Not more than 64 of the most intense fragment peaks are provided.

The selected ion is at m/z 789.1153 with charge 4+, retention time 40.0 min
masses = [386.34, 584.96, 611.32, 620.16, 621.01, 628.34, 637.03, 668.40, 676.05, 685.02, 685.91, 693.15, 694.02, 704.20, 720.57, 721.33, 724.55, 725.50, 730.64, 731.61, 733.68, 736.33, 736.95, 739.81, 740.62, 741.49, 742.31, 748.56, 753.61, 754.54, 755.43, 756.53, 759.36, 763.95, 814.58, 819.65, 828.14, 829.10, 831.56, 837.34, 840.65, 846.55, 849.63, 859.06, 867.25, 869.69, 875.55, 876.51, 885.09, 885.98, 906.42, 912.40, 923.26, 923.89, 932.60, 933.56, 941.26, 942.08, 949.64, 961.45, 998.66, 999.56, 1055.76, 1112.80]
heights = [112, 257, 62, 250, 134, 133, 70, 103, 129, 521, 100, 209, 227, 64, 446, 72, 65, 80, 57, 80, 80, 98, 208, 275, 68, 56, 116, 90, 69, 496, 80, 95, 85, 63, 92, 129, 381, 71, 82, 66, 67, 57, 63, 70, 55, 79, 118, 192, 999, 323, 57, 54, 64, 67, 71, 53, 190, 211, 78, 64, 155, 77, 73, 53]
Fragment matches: y6 (611.32), y18+++ or b8-NH3 (628.34), y13++ (685.02), y14++ (720.57), y7 (725.50), b9-NH3 or y21+++ (742.31), b9 (759.36), y15++ (763.95), b17++ (814.58), y16++ (828.14), y17++ (885.09), b11-H2O (912.40), y19++ (998.66), y20++ (1055.76)
Possible sequences:
- AGGSNGSNNGNNNNLNQSAEAGSIE(cam)NPGKPGR [low, 60%]
Measured neutral mass: 3152.432 Da

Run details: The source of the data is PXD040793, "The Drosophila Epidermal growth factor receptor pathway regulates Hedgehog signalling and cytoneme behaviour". The sample comes from Drosophila melanogaster. Sample conditions: material: whole larvae; genotype: act-Gal4, Gal80ts > UAS-Ihog-RFP; treatment: RFP-Trap pull-down of Ihog-RFP; time: 18 h transgene expression; extract: RFP-Trap immunoprecipitate. The sample was digested using trypsin. Setup: LTQ Orbitrap Velos, CID. Fragment tolerance: 0.5 m/z.